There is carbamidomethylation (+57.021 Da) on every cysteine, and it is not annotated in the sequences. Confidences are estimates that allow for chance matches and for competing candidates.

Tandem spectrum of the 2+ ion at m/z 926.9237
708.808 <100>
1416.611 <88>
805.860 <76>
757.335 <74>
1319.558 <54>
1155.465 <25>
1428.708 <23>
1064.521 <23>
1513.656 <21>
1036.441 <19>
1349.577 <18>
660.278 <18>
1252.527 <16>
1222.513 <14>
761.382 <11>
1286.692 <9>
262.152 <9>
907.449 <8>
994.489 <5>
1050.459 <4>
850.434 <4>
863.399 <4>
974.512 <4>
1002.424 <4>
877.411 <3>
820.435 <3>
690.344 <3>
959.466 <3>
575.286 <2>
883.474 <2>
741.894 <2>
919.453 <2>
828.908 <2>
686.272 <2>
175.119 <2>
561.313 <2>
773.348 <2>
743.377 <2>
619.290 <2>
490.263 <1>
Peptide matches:
#1 IEPPPPADCDAAEIDSR, probability 99%
Modified residues: only the fixed ones
Calculated mass: 1851.8309 Da
Mass error: +1.1 ppm
Protein match: Lengsin (BN1205_020740, B6KDM7)
Taxon: Toxoplasma gondii
Observed mass: 1851.833 Da
Interpreted peaks:
175.119,y_1+
262.152,y_2+
490.263,y_4+
575.286,internal-PPPPAD
660.278,y_12++
690.344,y_6+
708.808,y_13++
743.377,y_7-H2O+
757.335,y_14++
761.382,y_7+
805.860,y_15++
1036.441,y_9+
1222.513,y_11+
1319.558,y_12+
1416.611,y_13+
1513.656,y_14+

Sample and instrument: Species listed for the study: Homo sapiens and Toxoplasma gondii RH. Recorded for this sample: strain: RH AP2XII-1 mAID / AP2XI-2 mAID; material: infected human foreskin fibroblast cells; genotype: AP2XII-1 and AP2XI-2 conditional double knockdown (auxin-inducible degron); treatment: indole-3-acetic acid (AP2 depletion); time: 48 h; medium: DMEM with 10% fetal bovine serum. Digestion enzyme: trypsin. Acquisition instrument: Q Exactive HF.